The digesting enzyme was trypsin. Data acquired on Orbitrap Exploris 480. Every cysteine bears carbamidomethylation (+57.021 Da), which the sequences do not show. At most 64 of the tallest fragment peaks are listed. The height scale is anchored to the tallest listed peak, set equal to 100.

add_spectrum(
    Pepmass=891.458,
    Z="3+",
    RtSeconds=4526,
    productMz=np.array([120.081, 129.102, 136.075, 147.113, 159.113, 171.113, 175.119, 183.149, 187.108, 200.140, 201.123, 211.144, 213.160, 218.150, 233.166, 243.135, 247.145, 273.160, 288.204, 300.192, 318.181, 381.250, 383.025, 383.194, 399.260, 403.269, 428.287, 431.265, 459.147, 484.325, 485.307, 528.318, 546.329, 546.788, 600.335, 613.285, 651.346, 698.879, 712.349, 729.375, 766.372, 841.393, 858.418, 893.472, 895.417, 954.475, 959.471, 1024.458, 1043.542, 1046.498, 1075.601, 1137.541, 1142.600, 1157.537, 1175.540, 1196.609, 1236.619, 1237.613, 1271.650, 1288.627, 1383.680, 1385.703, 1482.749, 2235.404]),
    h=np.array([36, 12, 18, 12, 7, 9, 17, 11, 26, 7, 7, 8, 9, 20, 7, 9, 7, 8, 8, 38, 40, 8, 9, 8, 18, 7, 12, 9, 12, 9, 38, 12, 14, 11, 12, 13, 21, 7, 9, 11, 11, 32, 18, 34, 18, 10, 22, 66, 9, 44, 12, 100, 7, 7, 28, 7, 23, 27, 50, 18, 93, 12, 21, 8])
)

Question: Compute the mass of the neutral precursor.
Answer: M = (m/z − 1.00728) × 3 = 2671.352 Da.

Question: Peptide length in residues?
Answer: Residues: 25.

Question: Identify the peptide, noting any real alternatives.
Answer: VAFLPIGDTEVELLESTEEN[Deamidated]GPIAK [0.99]

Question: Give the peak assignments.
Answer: 120.08 = immonium F, 129.10 = y1-H2O, 147.11 = y1, 171.11 = b2, 183.15 = int(LP-CO), 200.14 = y2-H2O, 201.12 = y2-NH3, 211.14 = int(LP), 218.15 = y2, 243.14 = int(EL), 318.18 = b3, 381.25 = int(LPIG), 383.19 = int(PIGD), 403.27 = a4, 428.29 = y4, 431.27 = b4, 485.31 = y5, 528.32 = b5, 600.34 = y6, 613.29 = int(PIGDTE), 712.35 = y7-NH3, 729.38 = y7, 841.39 = y8-NH3, 858.42 = y8, 959.47 = y9, 1043.54 = b10, 1046.50 = y10, 1142.60 = b11, 1157.54 = y11-H2O, 1175.54 = y11, 1271.65 = b12, 1288.63 = y12

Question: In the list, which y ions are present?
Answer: y1, y2, y4, y5, y6, y7, y8, y9, y10, y11 and y12.

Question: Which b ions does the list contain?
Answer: b2, b3, b4, b5, b10, b11 and b12.

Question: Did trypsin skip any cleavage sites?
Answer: None.